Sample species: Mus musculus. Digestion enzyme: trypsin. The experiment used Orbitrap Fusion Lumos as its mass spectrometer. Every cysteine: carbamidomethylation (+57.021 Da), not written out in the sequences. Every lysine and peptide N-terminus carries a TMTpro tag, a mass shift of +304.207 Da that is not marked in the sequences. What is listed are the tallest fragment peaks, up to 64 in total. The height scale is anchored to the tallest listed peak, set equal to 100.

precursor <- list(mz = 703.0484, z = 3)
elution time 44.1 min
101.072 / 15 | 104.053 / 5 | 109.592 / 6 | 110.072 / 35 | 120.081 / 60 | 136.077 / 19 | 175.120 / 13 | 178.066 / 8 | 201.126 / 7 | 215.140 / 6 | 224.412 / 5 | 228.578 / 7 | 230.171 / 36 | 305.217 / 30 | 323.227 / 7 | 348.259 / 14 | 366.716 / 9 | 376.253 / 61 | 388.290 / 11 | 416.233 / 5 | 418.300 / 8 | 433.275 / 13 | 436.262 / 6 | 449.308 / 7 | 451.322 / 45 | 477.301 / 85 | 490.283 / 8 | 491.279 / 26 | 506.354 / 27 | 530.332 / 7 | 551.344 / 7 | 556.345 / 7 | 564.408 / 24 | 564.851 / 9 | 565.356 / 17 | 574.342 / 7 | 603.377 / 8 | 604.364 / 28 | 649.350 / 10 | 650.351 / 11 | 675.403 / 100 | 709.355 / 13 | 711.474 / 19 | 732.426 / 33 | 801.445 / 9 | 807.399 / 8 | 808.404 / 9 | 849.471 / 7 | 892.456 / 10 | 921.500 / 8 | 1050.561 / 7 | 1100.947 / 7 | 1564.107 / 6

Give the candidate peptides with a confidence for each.
GELQCCGSSLFLK (prob. 99%)

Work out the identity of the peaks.
- immonium Q, 101.072
- immonium F, 120.081
- cleaved tag, 305.217
- y1, 451.322
- b2, 491.279
- y2, 564.408
- b3, 604.364
- y3, 711.474
- b4, 732.426
- b5, 892.456

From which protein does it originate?
Phospholipid-transporting ATPase ABCA3 (Abca3, Q8R420), residues 739 to 751.

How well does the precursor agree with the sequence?
We calculate m/z 703.0439, so the error is +6.4 ppm.